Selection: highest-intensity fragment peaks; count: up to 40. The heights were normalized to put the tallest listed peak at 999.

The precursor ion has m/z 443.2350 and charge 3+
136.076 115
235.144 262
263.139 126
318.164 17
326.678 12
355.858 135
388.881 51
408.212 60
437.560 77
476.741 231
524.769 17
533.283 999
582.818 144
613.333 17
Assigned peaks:
imm(Y): 136.08
a2: 235.14
b2: 263.14
y5-17^2+: 318.16
y5^2+: 326.68
y8^3+: 355.86
y9^3+: 388.88
y6^2+: 408.21
precursor-17^3+: 437.56
y7^2+: 476.74
y8-17^2+: 524.77
y8^2+: 533.28
y9^2+: 582.82
Candidate: YVLHYYRTGR
Est. probability: 99%
Also possible: -
Modified residues: none | Molecular formula: C62H90N18O15 | Calculated mass: 1326.6833 Da | Precursor neutral mass: 1326.683 Da | Order not shown by the fragments: Y6-R10

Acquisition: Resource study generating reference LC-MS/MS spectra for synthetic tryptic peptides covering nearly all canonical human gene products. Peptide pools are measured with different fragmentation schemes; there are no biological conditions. Recorded for this sample: run type: standard. Fragmentation technique: HCD. No biological sample was used; the peptides were synthesised.